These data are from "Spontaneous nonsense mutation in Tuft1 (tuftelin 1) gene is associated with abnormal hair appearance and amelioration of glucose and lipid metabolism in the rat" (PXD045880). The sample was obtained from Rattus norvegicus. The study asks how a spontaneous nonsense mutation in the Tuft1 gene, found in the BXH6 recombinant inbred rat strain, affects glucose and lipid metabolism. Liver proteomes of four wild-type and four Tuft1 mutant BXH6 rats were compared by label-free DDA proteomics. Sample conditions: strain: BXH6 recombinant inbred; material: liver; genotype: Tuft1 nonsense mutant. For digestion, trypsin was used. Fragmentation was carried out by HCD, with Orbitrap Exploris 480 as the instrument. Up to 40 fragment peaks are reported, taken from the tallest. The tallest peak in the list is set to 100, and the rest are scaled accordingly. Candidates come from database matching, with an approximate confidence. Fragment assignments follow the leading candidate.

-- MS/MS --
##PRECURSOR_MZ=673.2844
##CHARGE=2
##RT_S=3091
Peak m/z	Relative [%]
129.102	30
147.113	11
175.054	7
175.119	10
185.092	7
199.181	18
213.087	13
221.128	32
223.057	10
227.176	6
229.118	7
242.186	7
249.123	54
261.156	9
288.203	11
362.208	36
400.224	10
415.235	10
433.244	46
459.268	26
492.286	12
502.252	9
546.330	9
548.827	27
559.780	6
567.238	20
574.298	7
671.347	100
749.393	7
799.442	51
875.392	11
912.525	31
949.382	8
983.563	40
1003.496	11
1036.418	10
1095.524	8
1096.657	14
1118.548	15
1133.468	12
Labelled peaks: y1 147.113, y2 261.156, y6 749.393, y9 1095.524, y1-H2O 129.102, a2 223.057
Match: TC[Methylthio]NTMNQFVNK
Assignment confidence: fair
Lower-ranked matches: PDPSGEC[Methylthio]NPDLR, speculative
More than one peptide fits the precursor and some of the fragments.
Observed mass: 1344.554 Da